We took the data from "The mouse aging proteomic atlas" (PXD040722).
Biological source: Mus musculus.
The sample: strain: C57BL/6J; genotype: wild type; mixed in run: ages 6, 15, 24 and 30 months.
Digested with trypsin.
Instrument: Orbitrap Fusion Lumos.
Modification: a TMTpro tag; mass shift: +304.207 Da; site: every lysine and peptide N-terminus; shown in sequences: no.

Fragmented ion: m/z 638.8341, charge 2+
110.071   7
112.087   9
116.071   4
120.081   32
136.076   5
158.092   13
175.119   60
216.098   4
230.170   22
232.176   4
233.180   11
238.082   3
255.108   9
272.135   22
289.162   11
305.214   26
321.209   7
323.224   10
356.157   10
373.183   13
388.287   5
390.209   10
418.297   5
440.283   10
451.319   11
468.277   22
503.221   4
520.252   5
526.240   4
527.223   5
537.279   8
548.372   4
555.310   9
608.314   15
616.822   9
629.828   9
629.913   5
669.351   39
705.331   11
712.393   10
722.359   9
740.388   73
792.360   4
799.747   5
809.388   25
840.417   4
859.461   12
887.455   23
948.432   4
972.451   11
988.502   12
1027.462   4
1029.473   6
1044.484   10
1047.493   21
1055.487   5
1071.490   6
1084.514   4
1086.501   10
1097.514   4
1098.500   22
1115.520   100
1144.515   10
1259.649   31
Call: YSNAFTNR 0.99
Formula: C50[13C]7H86N14[15N]2O17; Theoretical neutral mass: 1275.6532 Da; Precursor error: +0.3 ppm; Share of listed intensity explained: 56%; Backbone bonds with an ion: 7 of 7; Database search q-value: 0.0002; Protein's organism: Mus musculus; Order taken from the database: none
Fragment assignments: b4+ = 740.388; y1+ = 175.119; b3+ = 669.351; immonium F = 120.081; tag ion = 305.214; y7+ = 809.388; b5+ = 887.455; b1+ = 468.277; y2-NH3+ = 272.135; y5+ = 608.314; y1-NH3+ = 158.092; y3-NH3+ = 373.183; a5+ = 859.461; b6+ = 988.502; y6-NH3+ = 705.331; y2+ = 289.162; y3+ = 390.209; a4+ = 712.393; a1+ = 440.283; immonium R-NH3 = 112.087; y6+ = 722.359; precursor-H2O++ = 629.828; b2+ = 555.310; y4+ = 537.279; immonium Y = 136.076; y4-NH3+ = 520.252; int TN = 216.098; y7-NH3+ = 792.360